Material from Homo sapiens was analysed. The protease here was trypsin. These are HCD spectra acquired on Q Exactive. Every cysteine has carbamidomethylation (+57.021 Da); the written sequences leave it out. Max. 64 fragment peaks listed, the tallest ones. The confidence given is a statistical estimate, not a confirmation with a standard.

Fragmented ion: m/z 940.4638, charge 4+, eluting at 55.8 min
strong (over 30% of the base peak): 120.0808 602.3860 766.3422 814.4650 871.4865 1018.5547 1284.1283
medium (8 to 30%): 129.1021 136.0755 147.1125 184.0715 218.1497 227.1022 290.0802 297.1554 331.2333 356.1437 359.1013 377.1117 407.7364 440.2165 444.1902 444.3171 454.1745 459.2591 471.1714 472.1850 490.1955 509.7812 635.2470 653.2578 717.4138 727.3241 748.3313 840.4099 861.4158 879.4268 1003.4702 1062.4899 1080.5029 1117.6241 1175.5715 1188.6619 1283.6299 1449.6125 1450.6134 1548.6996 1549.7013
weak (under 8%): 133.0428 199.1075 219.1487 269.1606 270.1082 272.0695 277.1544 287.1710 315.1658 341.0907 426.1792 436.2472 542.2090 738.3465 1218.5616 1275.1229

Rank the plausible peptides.
ECSIYLIGGSIPEEDAGKLYNTCAVFGPDGTLLAK [near certain, 99%]

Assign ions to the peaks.
871.4865  y9
1018.5547  y10
1284.1283  y24(2+) iso1
814.4650  y8
766.3422  b6
120.0808  imm(F)
602.3860  y6
407.7364  y8(2+)
748.3313  b6-H2O
472.1850  b4-H2O
635.2470  b5-H2O
879.4268  b7
1062.4899  b10-H2O
1283.6299  y24(2+)
1117.6241  y11
471.1714  internal-PEED
359.1013  b3-H2O
861.4158  b7-H2O
227.1022  internal-PE
653.2578  b5
218.1497  y2
1188.6619  y12
331.2333  y3
1080.5029  b10
356.1437  internal-PEE
129.1021  y1-H2O
444.3171  y4
136.0755  imm(Y)
290.0802  b2
717.4138  y7
1175.5715  b11-H2O
147.1125  y1
509.7812  y10(2+)
490.1955  b4
377.1117  b3
542.2090  internal-PEEDA
315.1658  internal-IGGS
133.0428  imm(C(cam))
277.1544  internal-IY
738.3465  a6
436.2472  y9(2+)
272.0695  b2-H2O
199.1075  internal-PE-CO
1275.1229  y24-NH3(2+)
270.1082  internal-GPD